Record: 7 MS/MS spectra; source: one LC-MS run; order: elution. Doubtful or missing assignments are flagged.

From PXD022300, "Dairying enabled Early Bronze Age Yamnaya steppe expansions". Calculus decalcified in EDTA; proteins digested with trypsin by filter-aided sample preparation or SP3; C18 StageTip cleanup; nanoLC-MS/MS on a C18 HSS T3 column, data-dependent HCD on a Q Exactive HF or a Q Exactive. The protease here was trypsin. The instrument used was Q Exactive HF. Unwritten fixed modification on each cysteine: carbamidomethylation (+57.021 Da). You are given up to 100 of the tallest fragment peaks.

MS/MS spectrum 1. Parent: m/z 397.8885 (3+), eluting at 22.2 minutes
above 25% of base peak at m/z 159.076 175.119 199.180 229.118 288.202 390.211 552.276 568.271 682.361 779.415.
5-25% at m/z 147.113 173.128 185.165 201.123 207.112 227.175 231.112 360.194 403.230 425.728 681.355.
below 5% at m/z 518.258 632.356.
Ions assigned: -
Putative peptide: none found

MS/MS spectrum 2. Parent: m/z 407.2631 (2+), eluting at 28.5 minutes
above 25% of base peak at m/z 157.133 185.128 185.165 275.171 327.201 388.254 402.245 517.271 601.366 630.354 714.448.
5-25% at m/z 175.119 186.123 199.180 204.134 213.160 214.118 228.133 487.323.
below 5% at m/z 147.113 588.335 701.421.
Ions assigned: -
Putative peptide: no reliable match

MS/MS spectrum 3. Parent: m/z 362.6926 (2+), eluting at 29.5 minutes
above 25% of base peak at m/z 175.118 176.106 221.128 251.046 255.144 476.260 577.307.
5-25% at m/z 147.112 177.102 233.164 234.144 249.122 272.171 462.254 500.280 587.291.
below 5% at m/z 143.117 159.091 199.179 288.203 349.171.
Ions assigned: -
Putative peptide: unknown

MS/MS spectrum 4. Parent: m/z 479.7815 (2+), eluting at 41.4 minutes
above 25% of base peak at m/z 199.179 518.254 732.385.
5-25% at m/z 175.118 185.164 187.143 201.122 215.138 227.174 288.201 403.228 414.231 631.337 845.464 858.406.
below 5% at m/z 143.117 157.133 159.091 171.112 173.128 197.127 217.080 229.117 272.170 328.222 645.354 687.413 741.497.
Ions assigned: -
Putative peptide: no peptide assigned

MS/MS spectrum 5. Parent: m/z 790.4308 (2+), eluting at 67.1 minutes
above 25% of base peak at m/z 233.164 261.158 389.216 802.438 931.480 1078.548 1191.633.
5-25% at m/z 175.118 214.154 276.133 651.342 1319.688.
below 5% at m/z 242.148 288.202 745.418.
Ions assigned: -
Putative peptide: no reliable match

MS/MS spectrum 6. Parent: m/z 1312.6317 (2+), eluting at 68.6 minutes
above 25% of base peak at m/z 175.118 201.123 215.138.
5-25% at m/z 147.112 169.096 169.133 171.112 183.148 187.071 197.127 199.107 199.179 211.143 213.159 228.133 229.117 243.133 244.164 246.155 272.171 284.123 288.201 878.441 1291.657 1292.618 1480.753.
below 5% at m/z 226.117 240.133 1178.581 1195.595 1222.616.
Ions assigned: -
Putative peptide: not identified

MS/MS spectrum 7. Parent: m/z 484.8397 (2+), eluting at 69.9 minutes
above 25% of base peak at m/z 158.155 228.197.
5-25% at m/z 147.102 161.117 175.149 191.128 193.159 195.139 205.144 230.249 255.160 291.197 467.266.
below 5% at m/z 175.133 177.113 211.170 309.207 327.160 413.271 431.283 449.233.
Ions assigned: -
Putative peptide: no confident match